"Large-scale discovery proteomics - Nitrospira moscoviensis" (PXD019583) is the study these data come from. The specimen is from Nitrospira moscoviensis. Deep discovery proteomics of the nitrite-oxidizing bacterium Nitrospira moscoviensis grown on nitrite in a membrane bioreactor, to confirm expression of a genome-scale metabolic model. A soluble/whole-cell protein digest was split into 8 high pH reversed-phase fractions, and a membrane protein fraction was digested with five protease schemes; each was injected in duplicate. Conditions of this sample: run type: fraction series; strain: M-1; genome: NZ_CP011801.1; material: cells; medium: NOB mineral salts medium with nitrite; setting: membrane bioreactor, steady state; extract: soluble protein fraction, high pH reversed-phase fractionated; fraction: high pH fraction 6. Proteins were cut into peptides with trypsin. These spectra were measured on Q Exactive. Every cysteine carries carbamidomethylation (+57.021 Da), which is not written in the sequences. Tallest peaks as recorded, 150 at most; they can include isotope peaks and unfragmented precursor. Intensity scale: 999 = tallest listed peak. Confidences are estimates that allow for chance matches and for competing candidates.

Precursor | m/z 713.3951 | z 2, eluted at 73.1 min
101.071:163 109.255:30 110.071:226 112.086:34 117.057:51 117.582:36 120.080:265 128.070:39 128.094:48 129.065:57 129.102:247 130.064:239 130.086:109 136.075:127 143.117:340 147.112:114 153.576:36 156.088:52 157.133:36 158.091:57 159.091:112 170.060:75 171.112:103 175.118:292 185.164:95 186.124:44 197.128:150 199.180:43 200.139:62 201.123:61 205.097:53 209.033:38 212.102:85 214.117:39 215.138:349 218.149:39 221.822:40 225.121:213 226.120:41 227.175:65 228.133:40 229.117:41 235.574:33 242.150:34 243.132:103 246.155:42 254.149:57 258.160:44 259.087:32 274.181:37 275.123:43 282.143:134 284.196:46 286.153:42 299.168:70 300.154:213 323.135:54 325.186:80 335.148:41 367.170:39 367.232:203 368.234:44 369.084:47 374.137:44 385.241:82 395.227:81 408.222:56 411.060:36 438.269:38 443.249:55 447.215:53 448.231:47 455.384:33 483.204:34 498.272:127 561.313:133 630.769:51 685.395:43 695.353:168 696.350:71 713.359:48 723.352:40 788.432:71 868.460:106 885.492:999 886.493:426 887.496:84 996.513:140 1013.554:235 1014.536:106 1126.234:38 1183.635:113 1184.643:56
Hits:
- EIGIQPNILLCR (prob. 0.99)
Monoisotopic mass: 1424.7810 Da
Source protein: CTP synthase (pyrG, A0A0K2GFH0)
Species: Nitrospira moscoviensis
Precursor neutral mass: 1424.776 Da
Peak labels:
* 175.118 = y1
* 335.148 = y2
* 448.231 = y3
* 561.313 = y4
* 788.432 = y6
* 885.492 = y7
* 443.249 = y7++
* 1013.554 = y8
* 243.132 = b2
* 300.154 = b3
* 158.091 = y1-NH3
* 868.460 = y7-NH3
* 225.121 = b2-H2O
* 282.143 = b3-H2O
* 395.227 = b4-H2O
* 215.138 = a2
* 284.196 = IGI internal
* 299.168 = GIQ internal
* 325.186 = PNI internal
* 438.269 = PNIL internal
* 101.071 = Imm-Q
* 112.086 = Imm-R-NH3
* 886.493 = y7 isotope
* 887.496 = y7 2nd isotope